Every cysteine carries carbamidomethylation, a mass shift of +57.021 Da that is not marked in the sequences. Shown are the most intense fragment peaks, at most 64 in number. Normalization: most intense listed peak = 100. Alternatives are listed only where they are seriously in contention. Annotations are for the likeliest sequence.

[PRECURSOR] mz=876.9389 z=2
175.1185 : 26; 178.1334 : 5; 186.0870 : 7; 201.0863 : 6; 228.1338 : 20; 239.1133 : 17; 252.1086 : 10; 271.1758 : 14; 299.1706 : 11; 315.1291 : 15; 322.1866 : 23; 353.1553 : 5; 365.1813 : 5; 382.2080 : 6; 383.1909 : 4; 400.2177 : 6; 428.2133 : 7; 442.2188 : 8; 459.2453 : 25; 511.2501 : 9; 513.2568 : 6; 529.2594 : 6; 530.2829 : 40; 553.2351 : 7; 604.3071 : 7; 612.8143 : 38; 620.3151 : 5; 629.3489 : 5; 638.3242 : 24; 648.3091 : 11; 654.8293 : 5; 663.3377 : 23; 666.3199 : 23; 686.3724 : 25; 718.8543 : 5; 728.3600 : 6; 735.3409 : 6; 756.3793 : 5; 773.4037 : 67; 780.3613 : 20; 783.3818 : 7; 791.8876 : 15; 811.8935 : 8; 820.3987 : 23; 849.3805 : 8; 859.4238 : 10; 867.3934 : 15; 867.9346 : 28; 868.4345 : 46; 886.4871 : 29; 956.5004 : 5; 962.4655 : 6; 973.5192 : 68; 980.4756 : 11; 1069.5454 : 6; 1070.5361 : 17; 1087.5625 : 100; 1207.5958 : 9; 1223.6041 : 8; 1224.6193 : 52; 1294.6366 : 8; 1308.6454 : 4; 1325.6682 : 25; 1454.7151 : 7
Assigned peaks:
mz,ion
175.1185,y1
322.1866,y2
459.2453,y3
530.2829,y4
629.3489,y5
686.3724,y6
773.4037,y7
886.4871,y8
973.5192,y9
1087.5625,y10
1224.6193,y11
612.8143,y11++
1325.6682,y12
663.3377,y12++
1454.7151,y13
791.8876,y15++
820.3987,y16++
228.1338,b3
299.1706,b4
428.2133,b5
529.2594,b6
666.3199,b7
780.3613,b8
867.3934,b9
980.4756,b10
1223.6041,b13
1294.6366,b14
442.2188,y3-NH3
513.2568,y4-NH3
756.3793,y7-NH3
956.5004,y9-NH3
1069.5454,y10-H2O
1070.5361,y10-NH3
1207.5958,y11-NH3
1308.6454,y12-NH3
654.8293,y12-NH3++
718.8543,y13-H2O++
783.3818,y15-NH3++
511.2501,b6-H2O
648.3091,b7-H2O
849.3805,b9-H2O
962.4655,b10-H2O
271.1758,a4
400.2177,a5
638.3242,a7
867.9346,precursor-H2O++
868.4345,precursor-NH3++
186.0870,int. GGA
201.0863,int. AE
239.1133,int. TH
252.1086,int. HN
315.1291,int. GGAE
353.1553,int. THN
Sequence: LGGAETHNSISGVAHFR
How sure: very high, 99%
Mods: none
Theoretical neutral mass: 1751.8703 Da
Bond coverage: 16 of 16
Protein: Carboxyl transferase (Cthe_0699, A3DDA5)
Neutral mass: 1751.863 Da
Order not shown by the fragments: none

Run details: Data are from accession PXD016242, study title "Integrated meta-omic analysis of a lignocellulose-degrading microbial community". Conditions of this sample: organism: SEM1b microbial consortium (Ruminiclostridium thermocellum, Coprothermobacter proteolyticus, Methanothermobacter thermautotrophicus and others); material: cells from culture; medium: spruce cellulose medium; time: 18 h. The enzyme used for digestion was trypsin. Fragmentation was carried out by HCD, with Q Exactive as the instrument.